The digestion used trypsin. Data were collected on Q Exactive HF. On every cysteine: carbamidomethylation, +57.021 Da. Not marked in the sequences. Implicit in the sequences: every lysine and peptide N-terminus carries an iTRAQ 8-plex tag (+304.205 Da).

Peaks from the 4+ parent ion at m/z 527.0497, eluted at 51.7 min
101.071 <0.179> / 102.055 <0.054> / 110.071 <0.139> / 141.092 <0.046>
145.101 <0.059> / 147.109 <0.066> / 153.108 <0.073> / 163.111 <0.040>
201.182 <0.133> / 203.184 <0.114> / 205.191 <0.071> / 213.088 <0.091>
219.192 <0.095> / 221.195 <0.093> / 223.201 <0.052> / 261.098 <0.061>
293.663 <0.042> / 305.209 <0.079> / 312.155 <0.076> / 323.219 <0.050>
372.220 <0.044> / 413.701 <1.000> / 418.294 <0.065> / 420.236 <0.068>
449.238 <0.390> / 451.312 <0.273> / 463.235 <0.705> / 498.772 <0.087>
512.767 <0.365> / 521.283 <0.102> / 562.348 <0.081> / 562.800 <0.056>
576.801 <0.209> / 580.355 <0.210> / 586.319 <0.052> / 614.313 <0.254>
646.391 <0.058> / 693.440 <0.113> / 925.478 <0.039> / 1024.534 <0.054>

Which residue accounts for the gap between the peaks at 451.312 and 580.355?
Difference 129.043, in line with glutamate (E) (residue mass 129.043).

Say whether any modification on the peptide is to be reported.
Yes. On the peptide: deamidation on N1.

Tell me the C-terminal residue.
Lysine [K].

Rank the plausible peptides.
1. N[Deamidated]GHPDVVQFLLEK, probability 0.99

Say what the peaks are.
101.07	Imm-Q
102.06	Imm-E
110.07	Imm-H
305.21	cleaved tag
312.16	int(PDV)
413.70	b5++
420.24	b1
451.31	y1
463.24	b6++
512.77	b7++
562.35	y2-H2O
576.80	b8++
580.36	y2
586.32	a3
614.31	b3
693.44	y3
925.48	b6
1024.53	b7